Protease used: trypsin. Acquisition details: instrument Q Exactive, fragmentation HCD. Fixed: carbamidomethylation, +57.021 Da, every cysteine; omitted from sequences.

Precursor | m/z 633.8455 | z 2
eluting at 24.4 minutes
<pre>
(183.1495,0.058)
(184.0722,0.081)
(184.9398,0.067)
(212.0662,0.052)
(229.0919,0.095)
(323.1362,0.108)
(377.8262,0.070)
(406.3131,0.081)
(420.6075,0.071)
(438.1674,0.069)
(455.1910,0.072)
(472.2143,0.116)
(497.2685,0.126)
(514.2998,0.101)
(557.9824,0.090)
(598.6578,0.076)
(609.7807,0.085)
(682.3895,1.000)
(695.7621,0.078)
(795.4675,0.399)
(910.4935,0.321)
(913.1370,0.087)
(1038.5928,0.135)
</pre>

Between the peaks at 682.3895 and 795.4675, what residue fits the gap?
Gap 113.0780: leucine or isoleucine (L/I), residue mass 113.0841.

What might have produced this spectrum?
NNKDLPAPIER
How sure: 99%

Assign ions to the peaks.
212.07 [b2-NH3], 229.09 [b2], 455.19 [b4-NH3], 472.21 [b4], 497.27 [y4-NH3], 514.30 [y4], 682.39 [y6], 795.47 [y7], 910.49 [y8], 1038.59 [y9]

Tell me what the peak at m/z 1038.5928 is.
That peak, m/z 1038.5928, is y9: the last 9 residues (KDLPAPIER), charge 1+.

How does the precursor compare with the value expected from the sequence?
Error in ppm: +2.9 (calculated m/z 633.8437).

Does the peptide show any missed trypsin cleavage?
Yes, 1; the enzyme did not cut after K3.